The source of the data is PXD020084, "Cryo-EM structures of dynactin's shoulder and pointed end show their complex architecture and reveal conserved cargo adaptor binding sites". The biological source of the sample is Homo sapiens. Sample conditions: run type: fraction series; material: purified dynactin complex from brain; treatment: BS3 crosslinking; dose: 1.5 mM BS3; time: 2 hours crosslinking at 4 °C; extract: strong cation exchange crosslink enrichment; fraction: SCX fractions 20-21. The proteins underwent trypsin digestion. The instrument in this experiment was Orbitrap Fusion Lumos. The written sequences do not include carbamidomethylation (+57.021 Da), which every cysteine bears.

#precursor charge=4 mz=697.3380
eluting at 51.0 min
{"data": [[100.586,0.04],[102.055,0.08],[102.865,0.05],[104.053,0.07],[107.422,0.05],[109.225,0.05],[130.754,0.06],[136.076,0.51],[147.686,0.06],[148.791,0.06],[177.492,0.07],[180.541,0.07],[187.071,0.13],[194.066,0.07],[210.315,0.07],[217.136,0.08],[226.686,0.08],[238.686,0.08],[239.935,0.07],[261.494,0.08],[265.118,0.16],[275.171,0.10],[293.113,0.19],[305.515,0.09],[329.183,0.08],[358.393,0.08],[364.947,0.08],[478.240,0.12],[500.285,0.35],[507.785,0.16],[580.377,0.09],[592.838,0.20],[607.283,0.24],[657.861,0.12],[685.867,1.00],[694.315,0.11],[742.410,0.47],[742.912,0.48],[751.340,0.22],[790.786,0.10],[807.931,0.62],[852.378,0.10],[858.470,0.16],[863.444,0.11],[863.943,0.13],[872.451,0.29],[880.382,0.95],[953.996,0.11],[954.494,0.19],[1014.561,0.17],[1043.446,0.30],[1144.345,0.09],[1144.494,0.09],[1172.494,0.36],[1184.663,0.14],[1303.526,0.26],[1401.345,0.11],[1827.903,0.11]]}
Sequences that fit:
1) RTGYESGEYEMLGEGLGVKETPQQK (near certain)
Mods: none; Calculated mass: 2785.3229 Da; Mass error: +0.0 ppm; Matched intensity: 80%; Source protein: Dynactin subunit 2 (DCTN2, Q13561); Location: 78-102; Organism: Homo sapiens
Matched peaks: y(2) 275.171 | y(4) 500.285 | y(7) 858.470 | y(9) 1014.561 | y(9) 2+ 507.785 | y(11) 1184.663 | y(11) 2+ 592.838 | y(13) 2+ 685.867 | y(14) 2+ 742.410 | y(15) 2+ 807.931 | y(16) 2+ 872.451 | y(17) 2+ 953.996 | b(4) 478.240 | b(5) 607.283 | b(6) 694.315 | b(7) 751.340 | b(8) 880.382 | b(9) 1043.446 | b(10) 1172.494 | b(11) 1303.526 | y(16)-H2O 2+ 863.444 | y(16)-NH3 2+ 863.943 | a(10) 1144.494 | internal GE 187.071 | internal YE-CO 265.118 | internal YE 293.113 | immonium E 102.055 | immonium M 104.053 | immonium Y 136.076 | y(14) 2+ 13C 742.912 | y(17) 2+ 13C 954.494